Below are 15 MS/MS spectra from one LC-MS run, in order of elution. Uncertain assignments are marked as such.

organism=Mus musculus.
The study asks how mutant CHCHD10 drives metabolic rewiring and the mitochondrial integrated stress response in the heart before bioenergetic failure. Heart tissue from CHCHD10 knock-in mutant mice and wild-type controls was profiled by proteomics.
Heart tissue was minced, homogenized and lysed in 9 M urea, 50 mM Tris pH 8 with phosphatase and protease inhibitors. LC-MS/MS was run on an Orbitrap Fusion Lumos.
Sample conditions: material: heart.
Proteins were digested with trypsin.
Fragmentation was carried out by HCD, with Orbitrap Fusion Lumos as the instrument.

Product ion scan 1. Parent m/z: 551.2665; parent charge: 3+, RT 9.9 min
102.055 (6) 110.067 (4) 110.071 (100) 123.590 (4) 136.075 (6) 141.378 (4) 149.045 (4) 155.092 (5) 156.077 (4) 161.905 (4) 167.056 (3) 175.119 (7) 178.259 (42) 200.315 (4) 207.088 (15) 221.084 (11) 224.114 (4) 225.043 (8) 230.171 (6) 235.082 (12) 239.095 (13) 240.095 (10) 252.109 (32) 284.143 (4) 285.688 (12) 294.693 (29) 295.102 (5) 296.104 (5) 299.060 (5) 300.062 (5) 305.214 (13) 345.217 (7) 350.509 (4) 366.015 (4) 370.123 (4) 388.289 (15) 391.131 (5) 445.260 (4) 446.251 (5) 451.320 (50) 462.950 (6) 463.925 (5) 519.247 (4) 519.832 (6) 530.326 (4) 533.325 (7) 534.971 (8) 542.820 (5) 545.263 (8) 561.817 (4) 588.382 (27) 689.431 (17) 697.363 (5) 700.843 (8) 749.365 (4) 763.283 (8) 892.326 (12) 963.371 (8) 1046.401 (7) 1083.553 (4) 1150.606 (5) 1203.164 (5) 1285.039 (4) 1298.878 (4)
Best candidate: HNSYTC[Carbamidomethyl]EATHK[TMTpro]
Match probability: 0.99
Elemental formula: C63[13C]7H107N19[15N]2O23S
Precursor error: +1.9 ppm
Bond coverage: 6 of 10
Order taken from the database: H1-N2, S3-C6
Peaks accounted for:
102.055  E immonium
110.071  H immonium
136.075  Y immonium
224.114  a2
235.082  b2-NH3
252.109  b2
294.693  y2²⁺
305.214  cleaved tag
345.217  y3²⁺
391.131  int TC[Carbamidomethyl]E
445.260  y5²⁺
451.320  y1
545.263  precursor-H2O³⁺
588.382  y2
689.431  y3
700.843  y9²⁺
763.283  b6
892.326  b7
963.371  b8
1046.401  b9-H2O

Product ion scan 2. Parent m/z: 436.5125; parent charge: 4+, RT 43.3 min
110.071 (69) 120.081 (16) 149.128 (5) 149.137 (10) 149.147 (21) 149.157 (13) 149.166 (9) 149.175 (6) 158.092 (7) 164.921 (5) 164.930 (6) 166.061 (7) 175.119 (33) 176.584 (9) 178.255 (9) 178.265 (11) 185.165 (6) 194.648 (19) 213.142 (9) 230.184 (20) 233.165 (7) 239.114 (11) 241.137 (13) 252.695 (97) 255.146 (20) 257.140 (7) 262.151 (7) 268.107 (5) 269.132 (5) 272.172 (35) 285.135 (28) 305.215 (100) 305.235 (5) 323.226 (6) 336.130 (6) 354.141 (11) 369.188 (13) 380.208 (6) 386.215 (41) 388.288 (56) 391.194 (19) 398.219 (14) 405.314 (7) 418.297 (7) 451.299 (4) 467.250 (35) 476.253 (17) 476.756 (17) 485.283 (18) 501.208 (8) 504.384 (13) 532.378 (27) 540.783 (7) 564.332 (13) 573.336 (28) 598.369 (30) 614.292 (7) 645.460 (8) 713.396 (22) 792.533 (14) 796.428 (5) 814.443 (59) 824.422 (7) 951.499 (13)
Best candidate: [TMTpro]-KVLFHTDLVNPR
Match probability: 0.70
Alternatives: K[TMTpro]VLFHTDLVNPR, 0.30
The doubt is over which residue is modified.
Peaks accounted for (top candidate):
110.071  H immonium
120.081  F immonium
158.092  y1-NH3
175.119  y1
239.114  int HT
255.146  y2-NH3
257.140  int FH-CO
272.172  y2
285.135  int FH
305.215  cleaved tag
336.130  int HTD-H2O
354.141  int HTD
369.188  y3-NH3
386.215  y3
398.219  int LFH
405.314  a1
467.250  y8-H2O²⁺
476.253  y8²⁺
476.756  y8²⁺ M+1
485.283  y4
501.208  int FHTD
504.384  a2
532.378  b2
540.783  y9-H2O²⁺
564.332  b7-H2O²⁺
573.336  b7²⁺
598.369  y5
645.460  b3
713.396  y6
792.533  b4
796.428  y7-H2O
814.443  y7
951.499  y8

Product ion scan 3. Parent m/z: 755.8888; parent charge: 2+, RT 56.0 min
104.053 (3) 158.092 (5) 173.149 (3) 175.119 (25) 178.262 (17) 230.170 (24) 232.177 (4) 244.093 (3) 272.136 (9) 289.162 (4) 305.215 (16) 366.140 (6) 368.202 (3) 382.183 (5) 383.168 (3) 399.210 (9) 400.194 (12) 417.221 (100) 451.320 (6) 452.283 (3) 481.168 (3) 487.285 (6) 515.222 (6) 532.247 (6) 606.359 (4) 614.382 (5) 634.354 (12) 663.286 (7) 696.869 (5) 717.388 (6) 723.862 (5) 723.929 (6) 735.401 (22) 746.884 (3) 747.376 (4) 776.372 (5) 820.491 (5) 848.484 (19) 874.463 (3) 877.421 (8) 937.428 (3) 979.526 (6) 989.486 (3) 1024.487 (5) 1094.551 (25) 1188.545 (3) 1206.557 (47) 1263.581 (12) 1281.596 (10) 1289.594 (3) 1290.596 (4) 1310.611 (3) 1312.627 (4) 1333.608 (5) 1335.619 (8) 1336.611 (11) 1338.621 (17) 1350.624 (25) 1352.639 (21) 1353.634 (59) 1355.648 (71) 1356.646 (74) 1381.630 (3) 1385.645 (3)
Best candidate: [TMTpro]-E[Dehydrated]AFTIMDQNR
Match probability: 0.90
Elemental formula: C59[13C]7H104N16[15N]2O20S
Precursor error: +4.0 ppm
Bond coverage: 8 of 9
Order taken from the database: E1-A2
Peaks accounted for:
104.053  M immonium
158.092  y1-NH3
175.119  y1
272.136  y2-NH3
289.162  y2
305.215  cleaved tag
399.210  y3-H2O
400.194  y3-NH3
417.221  y3
487.285  b2
515.222  y4-NH3
532.247  y4
606.359  a3
634.354  b3
663.286  y5
717.388  b4-H2O
735.401  b4
746.884  precursor-H2O²⁺
747.376  precursor-NH3²⁺
776.372  y6
820.491  a5
848.484  b5
877.421  y7
979.526  b6
1024.487  y8
1094.551  b7

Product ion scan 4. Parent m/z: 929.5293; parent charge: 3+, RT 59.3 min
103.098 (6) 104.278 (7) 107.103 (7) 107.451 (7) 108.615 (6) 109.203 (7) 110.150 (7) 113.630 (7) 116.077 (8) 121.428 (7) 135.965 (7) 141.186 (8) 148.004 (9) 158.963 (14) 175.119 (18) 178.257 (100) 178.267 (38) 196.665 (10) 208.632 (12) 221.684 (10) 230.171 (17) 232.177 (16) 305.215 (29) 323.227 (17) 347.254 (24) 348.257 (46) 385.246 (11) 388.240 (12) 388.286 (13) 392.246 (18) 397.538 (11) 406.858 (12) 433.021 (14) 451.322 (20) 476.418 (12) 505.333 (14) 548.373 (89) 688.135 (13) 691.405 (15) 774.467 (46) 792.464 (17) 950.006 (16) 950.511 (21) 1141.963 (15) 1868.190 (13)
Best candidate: [TMTpro]-SLWTQK[TMTpro]SENESLPEPK[TMTpro] at M+1
Match probability: 0.98
Elemental formula: C106[13C]21H204N24[15N]6O38
Bond coverage: 8 of 15
Species: Mus musculus
Order taken from the database: Q5-S11, P13-E14
Peaks accounted for:
305.215  cleaved tag
392.246  b1
451.322  y1
505.333  b2
548.373  y2
691.405  b3
774.467  y4
792.464  b4
950.006  b11²⁺
950.511  b11²⁺ M+1

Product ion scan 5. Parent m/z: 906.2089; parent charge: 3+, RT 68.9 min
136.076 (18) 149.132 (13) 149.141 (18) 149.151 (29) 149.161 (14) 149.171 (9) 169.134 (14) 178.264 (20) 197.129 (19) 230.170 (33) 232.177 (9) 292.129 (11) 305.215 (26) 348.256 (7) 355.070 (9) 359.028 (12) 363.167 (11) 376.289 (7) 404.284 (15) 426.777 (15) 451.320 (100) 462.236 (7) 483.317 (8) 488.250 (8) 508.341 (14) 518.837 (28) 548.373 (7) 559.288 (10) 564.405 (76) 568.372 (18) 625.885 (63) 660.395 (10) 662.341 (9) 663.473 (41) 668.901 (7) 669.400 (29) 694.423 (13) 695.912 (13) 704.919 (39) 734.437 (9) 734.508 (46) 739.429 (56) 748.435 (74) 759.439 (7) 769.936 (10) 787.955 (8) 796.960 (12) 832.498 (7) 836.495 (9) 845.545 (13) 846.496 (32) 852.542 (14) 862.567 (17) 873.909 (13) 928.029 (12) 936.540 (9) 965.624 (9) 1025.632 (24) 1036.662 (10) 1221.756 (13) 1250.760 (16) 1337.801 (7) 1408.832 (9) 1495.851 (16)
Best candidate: [TMTpro]-K[TMTpro]DLAVDSASPVYQAVIK[TMTpro]
Match probability: 0.99
Elemental formula: C105[13C]21H209N23[15N]6O35
Precursor error: +2.1 ppm
Bond coverage: 15 of 16
Species: Mus musculus
Order taken from the database: K1-D2
Peaks accounted for:
136.076  Y immonium
169.134  int PV-CO
197.129  int PV
292.129  int YQ
305.215  cleaved tag
363.167  int YQA
426.777  b2²⁺
451.320  y1
462.236  int VYQA
483.317  b3²⁺
488.250  int PVYQ
518.837  b4²⁺
559.288  int PVYQA
564.405  y2
568.372  b5²⁺
625.885  b6²⁺
660.395  b7-H2O²⁺
663.473  y3
669.400  b7²⁺
695.912  b8-H2O²⁺
704.919  b8²⁺
734.508  y4
739.429  b9-H2O²⁺
748.435  b9²⁺
787.955  b10-H2O²⁺
796.960  b10²⁺
845.545  y5-NH3
846.496  b11²⁺
852.542  b2
862.567  y5
928.029  b12²⁺
965.624  b3
1025.632  y6
1036.662  b4
1221.756  y8
1250.760  b6
1337.801  b7
1408.832  b8
1495.851  b9

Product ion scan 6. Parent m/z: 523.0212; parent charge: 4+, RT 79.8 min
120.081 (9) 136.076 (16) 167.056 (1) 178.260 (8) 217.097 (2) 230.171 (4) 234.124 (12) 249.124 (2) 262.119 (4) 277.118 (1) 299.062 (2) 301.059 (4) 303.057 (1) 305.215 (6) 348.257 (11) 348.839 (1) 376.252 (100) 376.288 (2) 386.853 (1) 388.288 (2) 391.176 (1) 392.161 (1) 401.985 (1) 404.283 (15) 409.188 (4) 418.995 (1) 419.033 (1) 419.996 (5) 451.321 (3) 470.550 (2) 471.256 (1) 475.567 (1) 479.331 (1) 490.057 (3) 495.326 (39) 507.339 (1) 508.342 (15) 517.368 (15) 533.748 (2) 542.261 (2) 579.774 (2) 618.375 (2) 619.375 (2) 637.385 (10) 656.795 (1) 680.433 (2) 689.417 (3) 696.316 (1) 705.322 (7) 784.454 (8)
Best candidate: [TMTpro]-VLYPNDNFFEGK[TMTpro] and a calcium ion in place of two protons (+37.947 Da), position not fixed by the fragments
Match probability: 0.90
Peaks accounted for:
120.081  F immonium
136.076  Y immonium
305.215  cleaved tag
376.288  a1
404.283  b1
409.188  int NFF
451.321  y1
508.342  y2
517.368  b2
619.375  y3-H2O
637.385  y3
656.795  y8²⁺
680.433  b3
696.316  y9-H2O²⁺
705.322  y9²⁺
784.454  y4

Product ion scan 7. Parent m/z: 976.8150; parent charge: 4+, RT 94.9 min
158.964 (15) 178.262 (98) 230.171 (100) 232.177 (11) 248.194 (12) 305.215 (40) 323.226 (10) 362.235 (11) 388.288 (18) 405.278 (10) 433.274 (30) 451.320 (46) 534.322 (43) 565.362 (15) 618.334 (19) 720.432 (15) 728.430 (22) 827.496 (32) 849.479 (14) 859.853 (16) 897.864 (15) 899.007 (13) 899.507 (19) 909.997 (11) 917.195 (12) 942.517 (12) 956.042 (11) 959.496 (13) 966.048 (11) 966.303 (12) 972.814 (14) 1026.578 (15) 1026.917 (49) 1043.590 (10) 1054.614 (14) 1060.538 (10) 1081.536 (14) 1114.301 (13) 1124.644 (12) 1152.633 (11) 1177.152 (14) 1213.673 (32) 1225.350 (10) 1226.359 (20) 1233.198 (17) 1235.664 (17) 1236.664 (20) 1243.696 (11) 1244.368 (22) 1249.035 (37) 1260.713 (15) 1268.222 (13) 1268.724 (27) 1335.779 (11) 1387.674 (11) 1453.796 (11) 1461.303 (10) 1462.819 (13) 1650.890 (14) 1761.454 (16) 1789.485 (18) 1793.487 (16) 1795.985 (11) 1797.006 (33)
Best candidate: [TMTpro]-GATPYGGVK[TMTpro]LEDLIVK[TMTpro]DGLTDVYNK[TMTpro], carrying a sodium ion in place of a proton (+21.982 Da) at an undetermined site
Match probability: 0.90
Species: Mus musculus
Peaks accounted for:
305.215  cleaved tag
362.235  b1
405.278  a2
433.274  b2
451.320  y1
534.322  b3
565.362  y2
720.432  b9²⁺
728.430  y3
827.496  y4
897.864  b17³⁺
899.007  b12²⁺
899.507  b12²⁺ M+1
942.517  y5
1026.578  b21³⁺
1026.917  b21³⁺ M+1
1054.614  y13²⁺
1213.673  y8
1233.198  y16²⁺
1797.006  b12

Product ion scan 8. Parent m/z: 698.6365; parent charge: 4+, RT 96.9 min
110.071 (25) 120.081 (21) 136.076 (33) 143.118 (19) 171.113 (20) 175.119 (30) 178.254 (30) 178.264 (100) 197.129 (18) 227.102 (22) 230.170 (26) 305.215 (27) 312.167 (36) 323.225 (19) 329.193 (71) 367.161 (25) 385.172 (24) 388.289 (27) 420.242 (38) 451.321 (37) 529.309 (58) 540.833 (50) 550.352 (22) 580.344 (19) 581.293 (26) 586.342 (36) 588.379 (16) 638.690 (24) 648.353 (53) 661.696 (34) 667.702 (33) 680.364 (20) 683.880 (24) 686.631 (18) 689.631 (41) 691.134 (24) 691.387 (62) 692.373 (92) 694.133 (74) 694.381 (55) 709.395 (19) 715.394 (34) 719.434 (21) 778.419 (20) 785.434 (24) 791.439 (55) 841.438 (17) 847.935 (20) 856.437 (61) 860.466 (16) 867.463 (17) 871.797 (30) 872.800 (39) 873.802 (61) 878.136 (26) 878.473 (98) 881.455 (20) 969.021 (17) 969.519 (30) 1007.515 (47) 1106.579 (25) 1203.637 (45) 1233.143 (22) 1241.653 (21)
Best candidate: not identified

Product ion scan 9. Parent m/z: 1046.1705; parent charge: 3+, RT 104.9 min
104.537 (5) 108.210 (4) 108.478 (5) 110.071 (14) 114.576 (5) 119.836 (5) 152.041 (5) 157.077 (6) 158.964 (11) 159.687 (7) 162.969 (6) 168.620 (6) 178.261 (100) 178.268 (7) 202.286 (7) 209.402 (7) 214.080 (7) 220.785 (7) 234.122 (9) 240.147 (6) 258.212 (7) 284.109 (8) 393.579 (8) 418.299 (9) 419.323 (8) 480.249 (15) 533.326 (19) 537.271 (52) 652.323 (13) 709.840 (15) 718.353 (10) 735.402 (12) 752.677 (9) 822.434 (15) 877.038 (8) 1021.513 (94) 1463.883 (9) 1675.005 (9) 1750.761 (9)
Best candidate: [TMTpro]-LDW[Oxidation]SHNFTNMLGYTDPQFTELMR
Match probability: 0.40
Peaks accounted for:
110.071  H immonium
418.299  b1
480.249  b5²⁺
533.326  b2
537.271  b6²⁺
652.323  b8-H2O²⁺
709.840  b9-NH3²⁺
718.353  b9²⁺
735.402  b3
822.434  b4
1021.513  y8

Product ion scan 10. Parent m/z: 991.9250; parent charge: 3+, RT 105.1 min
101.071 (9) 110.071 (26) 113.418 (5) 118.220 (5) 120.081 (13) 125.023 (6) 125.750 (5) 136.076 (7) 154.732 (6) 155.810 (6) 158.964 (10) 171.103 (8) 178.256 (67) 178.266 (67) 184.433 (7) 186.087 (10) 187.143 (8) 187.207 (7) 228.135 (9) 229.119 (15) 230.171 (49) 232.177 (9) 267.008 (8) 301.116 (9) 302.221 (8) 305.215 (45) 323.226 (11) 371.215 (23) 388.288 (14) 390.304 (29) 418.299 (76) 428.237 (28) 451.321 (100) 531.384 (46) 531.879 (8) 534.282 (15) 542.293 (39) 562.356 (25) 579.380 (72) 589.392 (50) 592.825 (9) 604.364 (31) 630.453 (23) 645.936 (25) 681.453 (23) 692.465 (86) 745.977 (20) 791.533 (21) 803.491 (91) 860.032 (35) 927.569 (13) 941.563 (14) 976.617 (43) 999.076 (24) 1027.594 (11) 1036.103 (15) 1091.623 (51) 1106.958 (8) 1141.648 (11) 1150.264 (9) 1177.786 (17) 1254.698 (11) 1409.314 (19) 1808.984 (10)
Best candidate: [TMTpro]-IIVK[TMTpro]DLAEDLYDGQVLQK[TMTpro] at M+1
Match probability: 0.99
Elemental formula: C117[13C]21H229N25[15N]6O39
Bond coverage: 17 of 17
Species: Mus musculus
Order taken from the database: none
Peaks accounted for:
101.071  Q immonium
136.076  Y immonium
186.087  int GQ
228.135  int QV
229.119  int DL
301.116  int DGQ
305.215  cleaved tag
390.304  a1
418.299  b1
451.321  y1
531.384  b2
531.879  b4²⁺
562.356  y2-NH3
579.380  y2
589.392  b5²⁺
630.453  b3
645.936  b6²⁺
681.453  b7²⁺
692.465  y3
745.977  b8²⁺
791.533  y4
803.491  b9²⁺
860.032  b10²⁺
941.563  b11²⁺
976.617  y6
999.076  b12²⁺
1027.594  b13²⁺
1177.786  b5
1254.698  y8

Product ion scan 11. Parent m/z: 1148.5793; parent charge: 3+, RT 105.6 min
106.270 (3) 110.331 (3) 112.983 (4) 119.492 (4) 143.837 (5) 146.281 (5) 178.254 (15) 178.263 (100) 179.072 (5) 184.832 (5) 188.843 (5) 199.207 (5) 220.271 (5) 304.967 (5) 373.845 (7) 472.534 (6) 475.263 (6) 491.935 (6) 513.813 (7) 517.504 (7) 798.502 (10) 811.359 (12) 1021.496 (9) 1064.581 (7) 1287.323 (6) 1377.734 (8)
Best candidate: [TMTpro]-DGSSC[Carbamidomethyl]PIVMC[Carbamidomethyl]GDFNSVPGSPLYSFIK[TMTpro] at M+1
Match probability: 0.60
Peaks accounted for:
798.502  y4
811.359  b5
1021.496  b7

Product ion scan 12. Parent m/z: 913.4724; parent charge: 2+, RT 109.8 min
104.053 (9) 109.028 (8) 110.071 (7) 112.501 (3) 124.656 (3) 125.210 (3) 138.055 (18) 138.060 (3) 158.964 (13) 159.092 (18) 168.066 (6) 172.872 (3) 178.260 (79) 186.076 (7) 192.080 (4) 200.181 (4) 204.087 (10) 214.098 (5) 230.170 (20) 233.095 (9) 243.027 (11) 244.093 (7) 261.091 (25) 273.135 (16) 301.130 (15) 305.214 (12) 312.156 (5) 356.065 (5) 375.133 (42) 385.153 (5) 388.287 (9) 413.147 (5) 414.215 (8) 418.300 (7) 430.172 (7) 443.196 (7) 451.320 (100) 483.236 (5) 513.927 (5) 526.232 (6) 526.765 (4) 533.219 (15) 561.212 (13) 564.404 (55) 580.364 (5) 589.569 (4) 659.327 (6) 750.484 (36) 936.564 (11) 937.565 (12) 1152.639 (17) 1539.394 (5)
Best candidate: MENWLSEWWLK[TMTpro]
Match probability: 0.99
Elemental formula: C81[13C]7H125N17[15N]2O21S
Precursor error: +6.0 ppm
Bond coverage: 8 of 10
Species: Mus musculus
Order taken from the database: M1-E2, S6-E7
Peaks accounted for:
104.053  M immonium
159.092  W immonium
233.095  a2
244.093  int EN
261.091  b2
273.135  int NW-CO
301.130  int NW
305.214  cleaved tag
375.133  b3
414.215  int NWL
430.172  int ENW
451.320  y1
533.219  a4
561.212  b4
564.404  y2
750.484  y3
936.564  y4
937.565  y4 M+1
1152.639  y6

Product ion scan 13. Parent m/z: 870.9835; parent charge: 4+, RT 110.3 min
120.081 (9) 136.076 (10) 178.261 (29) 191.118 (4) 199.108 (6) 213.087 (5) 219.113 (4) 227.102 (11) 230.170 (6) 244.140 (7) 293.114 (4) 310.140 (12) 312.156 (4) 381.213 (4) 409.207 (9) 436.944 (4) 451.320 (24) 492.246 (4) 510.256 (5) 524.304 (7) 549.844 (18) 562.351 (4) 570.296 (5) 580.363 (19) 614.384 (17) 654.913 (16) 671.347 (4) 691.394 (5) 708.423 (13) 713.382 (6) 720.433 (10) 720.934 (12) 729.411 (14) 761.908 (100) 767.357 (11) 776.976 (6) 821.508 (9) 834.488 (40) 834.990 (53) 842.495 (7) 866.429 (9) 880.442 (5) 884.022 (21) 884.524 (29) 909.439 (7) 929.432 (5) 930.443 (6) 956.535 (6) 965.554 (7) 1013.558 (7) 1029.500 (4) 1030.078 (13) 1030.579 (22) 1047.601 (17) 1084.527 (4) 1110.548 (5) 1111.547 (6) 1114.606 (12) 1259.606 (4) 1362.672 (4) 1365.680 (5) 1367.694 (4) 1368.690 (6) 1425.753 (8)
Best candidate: [TMTpro]-DVK[TMTpro]FPLMLDVYELC[Carbamidomethyl]TPELQEK[TMTpro] at M+1
Match probability: 0.99
Elemental formula: C140[13C]21H258N28[15N]6O45S2
Bond coverage: 13 of 20
Species: Mus musculus
Order taken from the database: D1-F4, P5-L6, L13-T15, P16-E17
Peaks accounted for:
120.081  F immonium
136.076  Y immonium
451.320  y1
524.304  y6²⁺
549.844  b4²⁺
562.351  y2-H2O
570.296  int PLMLD
580.363  y2
654.913  b6²⁺
691.394  y3-NH3
708.423  y3
720.433  b7²⁺
720.934  b7²⁺ M+1
776.976  b8²⁺
821.508  y4
834.488  b9²⁺
834.990  b9²⁺ M+1
884.022  b10²⁺
884.524  b10²⁺ M+1
965.554  b11²⁺
1030.078  b12²⁺
1030.579  y6-NH3
1047.601  y6

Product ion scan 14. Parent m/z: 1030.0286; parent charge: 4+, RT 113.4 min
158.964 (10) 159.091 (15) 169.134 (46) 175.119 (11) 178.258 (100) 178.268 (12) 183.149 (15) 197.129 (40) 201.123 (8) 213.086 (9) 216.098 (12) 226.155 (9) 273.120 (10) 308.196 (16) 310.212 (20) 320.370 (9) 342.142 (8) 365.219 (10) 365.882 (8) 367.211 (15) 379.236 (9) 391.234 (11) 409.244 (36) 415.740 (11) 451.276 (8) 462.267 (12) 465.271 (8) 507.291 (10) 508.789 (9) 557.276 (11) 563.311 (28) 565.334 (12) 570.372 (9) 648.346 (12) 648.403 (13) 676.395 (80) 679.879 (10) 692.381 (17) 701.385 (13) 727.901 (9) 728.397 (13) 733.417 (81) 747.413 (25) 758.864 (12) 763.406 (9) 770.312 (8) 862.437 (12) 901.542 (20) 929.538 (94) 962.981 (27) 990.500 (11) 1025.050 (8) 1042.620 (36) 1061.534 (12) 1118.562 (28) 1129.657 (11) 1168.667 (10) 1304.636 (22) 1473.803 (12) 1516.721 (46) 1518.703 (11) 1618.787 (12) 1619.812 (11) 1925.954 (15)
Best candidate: [TMTpro]-SNGLGPVLSGNTAYPVISC[Carbamidomethyl]PPITPDWGAQDVWSSLR at M+1
Match probability: 0.90
Elemental formula: C178[13C]7H284N46[15N]2O56S
Bond coverage: 17 of 35
Species: Mus musculus
Order taken from the database: S1-G3, P6-V7, G10-C19, P20-T23, P24-D25, S33-L35
Peaks accounted for:
159.091  W immonium
169.134  int PV-CO
175.119  y1
197.129  int PV
201.123  int LS
213.086  int PD
216.098  int NT
273.120  int GNT
308.196  int PPI
310.212  int PVL
409.244  int PPIT
462.267  y4
557.276  int PVISC[Carbamidomethyl]
563.311  b3
648.346  y5
648.403  a4
676.395  b4
733.417  b5
747.413  y6
758.864  y13²⁺
862.437  y7
901.542  a7
929.538  b7
962.981  y17²⁺
990.500  y8
1042.620  b8
1061.534  y9
1118.562  y10
1129.657  b9
1168.667  b10-H2O
1304.636  y11
1516.721  y13

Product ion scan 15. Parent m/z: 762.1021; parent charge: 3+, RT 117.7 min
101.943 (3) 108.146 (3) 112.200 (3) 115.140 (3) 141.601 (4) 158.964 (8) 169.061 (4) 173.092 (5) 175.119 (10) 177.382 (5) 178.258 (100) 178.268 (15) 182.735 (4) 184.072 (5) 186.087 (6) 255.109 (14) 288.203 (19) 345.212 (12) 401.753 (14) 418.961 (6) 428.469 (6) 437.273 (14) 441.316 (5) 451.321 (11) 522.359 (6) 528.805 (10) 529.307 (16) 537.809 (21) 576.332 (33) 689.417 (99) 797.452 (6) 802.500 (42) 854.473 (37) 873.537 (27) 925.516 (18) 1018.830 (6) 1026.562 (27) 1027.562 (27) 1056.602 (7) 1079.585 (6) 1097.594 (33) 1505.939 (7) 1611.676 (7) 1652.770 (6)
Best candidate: [TMTpro]-AAELIANSLATAGD[Dehydrated]GLIELR
Match probability: 0.55
Alternatives: [TMTpro]-AAELIANSLATAGDGLIE[Dehydrated]LR, 0.30
The doubt is over which residue is modified.
Peaks accounted for (top candidate):
173.092  int AT
175.119  y1
186.087  int AN
288.203  y2
576.332  b3
689.417  b4
797.452  y7
802.500  b5
854.473  y8
873.537  b6
925.516  y9
1026.562  y10
1027.562  y10 M+1
1056.602  b8-H2O
1079.585  y11-H2O
1097.594  y11